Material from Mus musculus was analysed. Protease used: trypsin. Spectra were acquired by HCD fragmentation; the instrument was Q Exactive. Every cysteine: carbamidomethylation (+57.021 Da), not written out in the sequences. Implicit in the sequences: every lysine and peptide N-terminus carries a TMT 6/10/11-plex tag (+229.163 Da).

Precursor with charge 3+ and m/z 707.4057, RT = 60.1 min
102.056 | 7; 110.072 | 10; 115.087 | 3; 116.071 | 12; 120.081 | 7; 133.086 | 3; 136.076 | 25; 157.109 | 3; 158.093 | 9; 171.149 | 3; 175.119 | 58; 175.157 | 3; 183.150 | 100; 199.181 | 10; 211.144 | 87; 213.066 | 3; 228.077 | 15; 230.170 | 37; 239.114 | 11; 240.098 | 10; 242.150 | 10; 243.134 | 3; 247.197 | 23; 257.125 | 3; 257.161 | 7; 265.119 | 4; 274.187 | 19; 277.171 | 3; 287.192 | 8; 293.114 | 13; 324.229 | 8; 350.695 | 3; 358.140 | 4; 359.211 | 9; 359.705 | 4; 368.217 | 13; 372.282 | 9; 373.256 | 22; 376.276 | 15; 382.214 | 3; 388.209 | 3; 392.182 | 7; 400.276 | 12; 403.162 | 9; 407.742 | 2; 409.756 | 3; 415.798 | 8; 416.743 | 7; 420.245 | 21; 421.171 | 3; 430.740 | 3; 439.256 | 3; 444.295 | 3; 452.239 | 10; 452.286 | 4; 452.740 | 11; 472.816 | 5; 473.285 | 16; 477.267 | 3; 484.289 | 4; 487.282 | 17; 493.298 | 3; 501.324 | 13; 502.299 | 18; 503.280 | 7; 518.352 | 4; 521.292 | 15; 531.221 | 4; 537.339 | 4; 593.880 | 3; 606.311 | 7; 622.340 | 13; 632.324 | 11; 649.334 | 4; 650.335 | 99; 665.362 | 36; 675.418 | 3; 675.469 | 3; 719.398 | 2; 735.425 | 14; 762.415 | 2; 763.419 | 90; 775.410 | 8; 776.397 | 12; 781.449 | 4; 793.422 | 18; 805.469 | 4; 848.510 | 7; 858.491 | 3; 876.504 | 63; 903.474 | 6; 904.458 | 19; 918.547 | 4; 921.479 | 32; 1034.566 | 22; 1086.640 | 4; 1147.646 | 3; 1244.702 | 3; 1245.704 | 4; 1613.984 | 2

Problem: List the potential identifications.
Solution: W[Trp->Kynurenin]TELLPLIQQYEVVR (prob. 90%)

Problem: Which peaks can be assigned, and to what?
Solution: 102.056 imm(E); 136.076 imm(Y); 157.109 y1-H2O; 158.093 y1-NH3; 175.119 y1; 183.150 int(LP-CO); 211.144 int(LP); 230.170 tag ion; 242.150 int(IQ); 243.134 int(EL); 257.125 int(QQ); 257.161 y2-NH3; 265.119 int(YE-CO); 274.187 y2; 293.114 int(YE); 324.229 int(LLP); 373.256 y3; 388.209 y6-H2O^2; 392.182 int(YEV); 403.162 int(QYE-H2O); 420.245 b1; 421.171 int(QYE); 452.239 y7-H2O^2; 452.286 int(PLIQ); 452.740 y7-H2O^2 iso1; 484.289 y4-H2O; 493.298 a2; 502.299 y4; 503.280 b2-H2O; 521.292 b2; 622.340 a3; 632.324 b3-H2O; 650.335 b3; 665.362 y5; 735.425 a4; 763.419 b4; 775.410 y6-H2O; 776.397 y6-NH3; 793.422 y6; 848.510 a5; 858.491 b5-H2O; 876.504 b5; 903.474 y7-H2O; 904.458 y7-NH3; 921.479 y7; 1034.566 y8; 1086.640 b7; 1147.646 y9; 1244.702 y10; 1245.704 y10 iso1

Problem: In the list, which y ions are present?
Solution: y1, y2, y3, y4, y5, y6, y7, y8, y9 and y10.

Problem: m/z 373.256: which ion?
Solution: The identity of the m/z 373.256 peak is y3: the last 3 residues (VVR), charge 1+.

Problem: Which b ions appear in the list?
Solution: b1, b2, b3, b4, b5 and b7.

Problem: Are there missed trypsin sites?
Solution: There are none.